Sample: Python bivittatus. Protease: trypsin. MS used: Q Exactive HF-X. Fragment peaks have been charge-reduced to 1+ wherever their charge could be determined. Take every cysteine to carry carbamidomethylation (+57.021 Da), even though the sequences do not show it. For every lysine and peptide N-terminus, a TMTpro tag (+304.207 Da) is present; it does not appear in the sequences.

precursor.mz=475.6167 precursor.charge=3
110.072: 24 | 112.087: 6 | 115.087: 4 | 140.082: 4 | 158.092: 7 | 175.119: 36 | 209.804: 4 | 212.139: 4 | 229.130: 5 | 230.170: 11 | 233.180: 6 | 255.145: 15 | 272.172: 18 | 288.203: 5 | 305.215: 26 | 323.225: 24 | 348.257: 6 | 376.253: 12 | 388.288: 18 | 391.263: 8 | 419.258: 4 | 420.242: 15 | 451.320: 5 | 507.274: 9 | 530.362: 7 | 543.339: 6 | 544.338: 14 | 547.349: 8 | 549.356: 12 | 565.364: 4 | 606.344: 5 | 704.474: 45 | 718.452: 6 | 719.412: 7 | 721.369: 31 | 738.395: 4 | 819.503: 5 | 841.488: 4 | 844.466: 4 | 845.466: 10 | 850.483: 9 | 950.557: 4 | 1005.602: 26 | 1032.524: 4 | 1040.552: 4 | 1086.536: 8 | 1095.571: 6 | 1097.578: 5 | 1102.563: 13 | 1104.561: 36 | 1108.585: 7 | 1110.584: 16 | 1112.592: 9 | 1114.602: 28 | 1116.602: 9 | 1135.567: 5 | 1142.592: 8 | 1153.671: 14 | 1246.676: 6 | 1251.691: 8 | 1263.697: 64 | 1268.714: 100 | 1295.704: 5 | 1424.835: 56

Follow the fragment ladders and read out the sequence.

The precursor appears at m/z 475.6167 with charge 3+; its neutral mass is 1423.828 Da.

y ladder from the C-terminus, baseline water + proton = 19.018:
y1 175.119: +156.101 = R
y2 272.172: +97.053 = P
y3 704.474: +432.302 = K(+304.21)
y4 819.503: +115.029 = D
y ion 1005.602: +186.099 = a gap consistent with W, or S + V
MH+ exceeds the last y ion by 419.23, corresponding to D with the terminal +304.21

Starting from a proton (1.007), the b series reads from the N-terminus:
b1 420.242: +419.235 = D with the terminal +304.21
b2 507.274: +87.032 = S
b3 606.344: +99.070 = V
b4 721.369: +115.025 = D
b5 1153.671: +432.302 = K(+304.21)
Mass difference, last b ion to MH+ minus H2O: 253.15 = a gap consistent with P + R

We match the spectrum to DSVDKPR, calculated mass 1423.828 Da.

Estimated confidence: 0.99
Fragment ions:
175.119 y1
272.172 y2
704.474 y3
819.503 y4
1005.602 y6
420.242 b1
507.274 b2
606.344 b3
721.369 b4
1153.671 b5
158.092 y1-NH3
255.145 y2-NH3
1424.835 prec
112.087 imm(R-NH3)
305.215 intact tag